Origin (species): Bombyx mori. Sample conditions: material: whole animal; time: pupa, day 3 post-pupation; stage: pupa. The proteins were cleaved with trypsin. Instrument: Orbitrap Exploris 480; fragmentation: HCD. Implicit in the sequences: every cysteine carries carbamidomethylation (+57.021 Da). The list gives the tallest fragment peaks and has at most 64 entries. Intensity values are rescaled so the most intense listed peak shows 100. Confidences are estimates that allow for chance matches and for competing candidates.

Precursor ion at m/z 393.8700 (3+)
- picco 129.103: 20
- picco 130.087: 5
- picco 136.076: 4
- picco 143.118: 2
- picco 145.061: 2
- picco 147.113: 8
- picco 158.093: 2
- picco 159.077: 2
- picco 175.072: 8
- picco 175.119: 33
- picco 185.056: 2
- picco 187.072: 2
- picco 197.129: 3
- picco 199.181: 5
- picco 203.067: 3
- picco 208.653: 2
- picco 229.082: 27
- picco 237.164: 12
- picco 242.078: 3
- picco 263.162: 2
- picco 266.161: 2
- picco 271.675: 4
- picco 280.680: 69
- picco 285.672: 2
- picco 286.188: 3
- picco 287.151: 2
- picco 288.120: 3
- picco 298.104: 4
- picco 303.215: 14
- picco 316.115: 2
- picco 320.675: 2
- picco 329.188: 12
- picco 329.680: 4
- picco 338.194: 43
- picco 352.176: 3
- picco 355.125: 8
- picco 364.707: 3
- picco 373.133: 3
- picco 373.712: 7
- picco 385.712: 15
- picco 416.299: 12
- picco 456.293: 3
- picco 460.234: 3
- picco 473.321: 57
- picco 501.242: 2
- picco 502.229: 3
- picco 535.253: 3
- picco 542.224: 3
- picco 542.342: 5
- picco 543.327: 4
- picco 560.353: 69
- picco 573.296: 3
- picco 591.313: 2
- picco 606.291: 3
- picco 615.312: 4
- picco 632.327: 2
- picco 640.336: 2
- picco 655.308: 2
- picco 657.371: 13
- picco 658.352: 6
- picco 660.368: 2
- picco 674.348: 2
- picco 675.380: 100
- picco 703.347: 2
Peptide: HKPNPADCLK
P(correct): 90%
Formula: C50H82N16O15S
Intensity explained: 8%
Backbone bonds with an ion: 5 of 9
Protein's organism: Bombyx mori
Measured neutral mass: 1178.588 Da
Order not fixed by the main ion series: H1-K2, P3-N4, D7-L9
Peak annotations:
ion	m/z
y1-H2O	129.10
y1-NH3	130.09
y1	147.11
b2	266.16
y6^2+	352.18
b4-NH3	460.23
y4	535.25
y5	606.29
y6	703.35